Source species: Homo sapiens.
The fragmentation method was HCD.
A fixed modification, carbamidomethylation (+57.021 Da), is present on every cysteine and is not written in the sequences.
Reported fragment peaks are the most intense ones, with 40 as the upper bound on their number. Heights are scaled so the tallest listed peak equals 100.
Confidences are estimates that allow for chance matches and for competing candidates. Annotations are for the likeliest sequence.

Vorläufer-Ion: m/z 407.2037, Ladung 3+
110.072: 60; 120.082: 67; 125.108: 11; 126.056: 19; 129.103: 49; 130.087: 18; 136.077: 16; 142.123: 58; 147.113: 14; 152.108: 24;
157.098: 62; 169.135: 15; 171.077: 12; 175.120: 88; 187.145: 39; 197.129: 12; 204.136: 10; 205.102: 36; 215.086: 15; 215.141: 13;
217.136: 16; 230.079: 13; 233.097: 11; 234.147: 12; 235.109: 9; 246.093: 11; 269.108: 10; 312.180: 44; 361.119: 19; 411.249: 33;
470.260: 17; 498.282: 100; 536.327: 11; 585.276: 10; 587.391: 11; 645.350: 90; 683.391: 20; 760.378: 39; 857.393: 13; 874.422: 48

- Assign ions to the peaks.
  175.12 -> y(1) +R, 312.18 -> y(2) +H, 411.25 -> y(3) +V, 498.28 -> y(4) +S, 645.35 -> y(5) +F, 760.38 -> y(6) +D, 874.42 -> y(7) +N, 215.14 -> b(2) +LT, 857.39 -> y(7)-17, 197.13 -> b(2)-18, 187.15 -> a(2), 205.10 -> internal TM-28, 215.09 -> internal TM-18, 230.08 -> internal ND, 233.10 -> internal TM, 235.11 -> internal FS, 246.09 -> internal MN, 361.12 -> internal MND, 110.07 -> H immonium, 120.08 -> F immonium

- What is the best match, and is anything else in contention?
  LTMNDFSVHR 0.99

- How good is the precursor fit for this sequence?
  The calculated m/z comes out at 407.2011, for an error of +6.3 ppm.

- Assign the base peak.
  At m/z 498.282: y(4), corresponding to the last 4 residues (SVHR), charge 1+.